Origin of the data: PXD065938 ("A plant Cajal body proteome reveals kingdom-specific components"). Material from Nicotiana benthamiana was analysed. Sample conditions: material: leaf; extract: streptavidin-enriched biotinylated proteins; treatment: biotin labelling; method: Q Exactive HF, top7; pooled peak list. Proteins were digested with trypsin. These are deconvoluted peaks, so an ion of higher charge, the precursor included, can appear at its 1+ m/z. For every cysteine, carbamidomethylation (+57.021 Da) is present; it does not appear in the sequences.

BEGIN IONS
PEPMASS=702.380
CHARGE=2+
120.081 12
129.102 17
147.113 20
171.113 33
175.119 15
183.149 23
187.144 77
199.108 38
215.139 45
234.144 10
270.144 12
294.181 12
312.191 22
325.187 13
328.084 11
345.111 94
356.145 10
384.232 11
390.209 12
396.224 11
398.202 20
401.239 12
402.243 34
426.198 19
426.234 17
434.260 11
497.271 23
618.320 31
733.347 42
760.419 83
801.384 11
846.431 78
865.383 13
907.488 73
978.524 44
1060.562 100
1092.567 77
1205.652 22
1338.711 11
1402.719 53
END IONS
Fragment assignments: {"y1": 147.113, "y4": 434.260, "y8": 760.419, "y9": 907.488, "y10": 978.524, "y11": 1092.567, "y12": 1205.652, "b2": 199.108, "b3": 312.191, "b4": 426.234, "b5": 497.271, "y1-H2O": 129.102, "b3-H2O": 294.181, "a2": 171.113, "internal PAT": 270.144, "internal PIN": 325.187, "internal PINA": 396.224, "imm(F)": 120.081}
Top candidate: TPINAFGPATTSVK, probability 99%
Modifications: none; Matched intensity: 43%; Cleavages seen: 7 of 13